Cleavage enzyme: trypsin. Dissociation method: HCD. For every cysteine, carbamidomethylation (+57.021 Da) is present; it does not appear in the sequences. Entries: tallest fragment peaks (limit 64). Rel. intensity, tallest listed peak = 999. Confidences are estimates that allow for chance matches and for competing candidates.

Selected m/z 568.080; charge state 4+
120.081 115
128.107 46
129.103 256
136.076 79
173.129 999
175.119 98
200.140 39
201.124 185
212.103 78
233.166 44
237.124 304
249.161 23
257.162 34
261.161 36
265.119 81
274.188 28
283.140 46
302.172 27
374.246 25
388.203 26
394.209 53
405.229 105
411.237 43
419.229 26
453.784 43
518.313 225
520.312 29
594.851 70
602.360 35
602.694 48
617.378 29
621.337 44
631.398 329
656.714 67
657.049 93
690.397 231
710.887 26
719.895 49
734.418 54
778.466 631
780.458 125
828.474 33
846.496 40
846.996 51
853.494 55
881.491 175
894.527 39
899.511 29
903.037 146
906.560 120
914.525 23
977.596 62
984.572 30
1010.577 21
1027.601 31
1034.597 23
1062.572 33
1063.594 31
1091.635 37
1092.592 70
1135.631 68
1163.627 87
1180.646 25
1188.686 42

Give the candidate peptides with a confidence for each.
{"SLTYLSRLFPNAKFLLMVR": "99%"}

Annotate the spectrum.
120.081 imm(F), 136.076 imm(Y), 173.129 a(2), 175.119 y(1), 200.140 int AK, 201.124 b(2), 212.103 int PN, 233.166 int LF-28, 237.124 int TY-28, 257.162 y(2)-17, 261.161 int LF, 265.119 int TY, 274.188 y(2), 283.140 int PNA, 302.172 b(3), 374.246 int FLL, 388.203 y(3)-17, 405.229 y(3), 411.237 int PNAK, 453.784 y(7)^2, 518.313 y(4), 594.851 y(10)^2, 602.360 y(15)^3, 602.694 y(15)^3 13C, 631.398 y(5), 656.714 y(16)^3, 657.049 y(16)^3 13C, 690.397 y(17)^3, 778.466 y(6), 846.496 y(14)^2, 846.996 y(14)^2 13C, 894.527 y(15)-17^2, 903.037 y(15)^2, 906.560 y(7), 977.596 y(8), 984.572 y(16)^2, 1063.594 b(9)-18, 1091.635 y(9), 1188.686 y(10)

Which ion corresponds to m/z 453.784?
It is y(7)^2 at m/z 453.784: the last 7 residues (KFLLMVR), charge 2+.